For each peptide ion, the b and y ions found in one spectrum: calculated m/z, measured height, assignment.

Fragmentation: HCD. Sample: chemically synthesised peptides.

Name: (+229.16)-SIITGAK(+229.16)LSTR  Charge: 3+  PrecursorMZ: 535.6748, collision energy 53
175.119 64 y1
276.167 12 y2
317.202 100 b1
363.199 11 y3
430.286 82 b2
476.283 9 y4
481.303 3 y7^2+
543.370 26 b3
565.371 6 b7^2+
588.369 5 y9^2+
644.418 8 b4
701.440 17 b5
772.477 8 b6
961.599 4 y7
1062.647 4 y8
1175.731 2 y9

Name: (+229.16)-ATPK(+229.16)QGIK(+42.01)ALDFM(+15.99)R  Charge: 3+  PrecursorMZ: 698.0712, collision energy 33
175.119 46 y1
235.115 1 y3^2+
301.207 37 b1
402.255 46 b2
428.786 20 b4^2+
469.223 72 y3
492.816 30 b5^2+
521.326 22 b6^2+
577.869 40 b7^2+
584.250 4 y4
662.921 48 b8^2+
697.334 3 y5
754.982 17 b10^2+
768.371 5 y6
812.495 100 b11^2+
845.979 7 y12^2+
886.030 7 b12^2+
896.503 4 y13^2+
959.547 7 b13^2+

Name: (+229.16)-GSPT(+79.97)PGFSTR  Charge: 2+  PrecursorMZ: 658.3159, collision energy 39
175.119 39 y1
276.167 6 y2
287.192 20 b1
363.199 8 y3
374.224 53 b2
471.276 3 b3
652.290 2 b4
664.341 100 y6
806.365 1 b6

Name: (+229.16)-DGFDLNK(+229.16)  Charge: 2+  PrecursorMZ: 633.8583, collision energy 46
345.197 55 b1
376.276 28 y1
402.219 27 b2
490.319 21 y2
549.287 17 b3
603.403 18 y3
664.314 100 b4
718.430 4 y4
777.398 7 b5
891.441 9 b6
922.520 5 y6

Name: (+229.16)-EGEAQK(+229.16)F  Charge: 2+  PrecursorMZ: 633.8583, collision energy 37
166.086 9 y1
359.213 61 b1
416.234 16 b2
523.344 61 y2
545.277 75 b3
551.319 32 b6^2+
616.314 60 b4
651.403 25 y3
722.440 56 y4
744.373 83 b5
851.482 11 y5
908.504 100 y6

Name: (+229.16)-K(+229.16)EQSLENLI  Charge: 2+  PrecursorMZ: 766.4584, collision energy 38
245.186 3 y2
466.284 25 b4^2+
522.826 20 b5^2+
587.348 60 b6^2+
644.369 100 b7^2+
700.911 13 b8^2+
716.471 3 b2
844.529 3 b3
931.561 4 b4
1044.645 3 b5
1173.688 4 b6
1287.731 3 b7